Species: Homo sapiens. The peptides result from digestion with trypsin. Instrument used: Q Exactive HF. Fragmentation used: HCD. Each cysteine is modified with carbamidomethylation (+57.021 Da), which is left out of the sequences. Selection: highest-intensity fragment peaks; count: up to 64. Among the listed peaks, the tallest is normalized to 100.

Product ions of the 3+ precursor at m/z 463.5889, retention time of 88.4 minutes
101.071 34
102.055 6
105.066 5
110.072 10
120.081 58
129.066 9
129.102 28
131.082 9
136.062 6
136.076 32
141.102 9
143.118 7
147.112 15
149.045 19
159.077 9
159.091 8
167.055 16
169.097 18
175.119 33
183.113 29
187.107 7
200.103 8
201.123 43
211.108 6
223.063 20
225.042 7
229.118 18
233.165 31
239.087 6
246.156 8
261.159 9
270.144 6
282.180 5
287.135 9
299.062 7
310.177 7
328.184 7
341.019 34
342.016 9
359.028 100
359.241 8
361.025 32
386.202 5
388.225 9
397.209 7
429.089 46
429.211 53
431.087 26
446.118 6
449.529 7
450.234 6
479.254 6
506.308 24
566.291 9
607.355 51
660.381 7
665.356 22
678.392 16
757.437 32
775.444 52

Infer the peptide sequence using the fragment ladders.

Converting the precursor at m/z 463.5889 (3+) to neutral mass gives 1387.745 Da.

y ions: C-terminus first, starting mass water plus a proton (19.018):
y1 175.119: +156.101 = R
y2 246.156: +71.037 = A
y3 359.241: +113.085 = L/I
y4 506.308: +147.067 = F
y5 607.355: +101.047 = T
y6 678.392: +71.037 = A
y7 775.444: +97.052 = P
Subtracting the last y ion from MH+: 613.31 = a gap that this step does not resolve

Beginning at a proton (1.007), read the b ions from the N-terminus:
b2 229.118: +228.111 = possibly D + L/I, or E + V, or M + P
b3 328.184: +99.066 = V

The complement of y 775.444 lies 286.13 from b 328.184: a gap that this step does not resolve

Reading, N- to C-terminus: [228.111]V[286.13]PATFLAR (unresolved stretches are given as masses). Read L as L or I.

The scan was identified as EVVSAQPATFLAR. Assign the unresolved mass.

- EV: calculated 228.111, observed 228.111
- SAQ: calculated 286.128, observed 286.13
The peptide's calculated mass is 1387.746 Da.

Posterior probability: 99%
Assigned peaks: 175.119 -> y1, 246.156 -> y2, 359.241 -> y3, 506.308 -> y4, 607.355 -> y5, 678.392 -> y6, 775.444 -> y7, 388.225 -> y7++, 229.118 -> b2, 328.184 -> b3, 660.381 -> y6-H2O, 757.437 -> y7-H2O, 211.108 -> b2-H2O, 310.177 -> b3-H2O, 397.209 -> b4-H2O, 102.055 -> a1, 201.123 -> a2, 270.144 -> internal PAT, 287.135 -> internal SAQ, 386.202 -> internal VSAQ, 101.071 -> imm. Q, 120.081 -> imm. F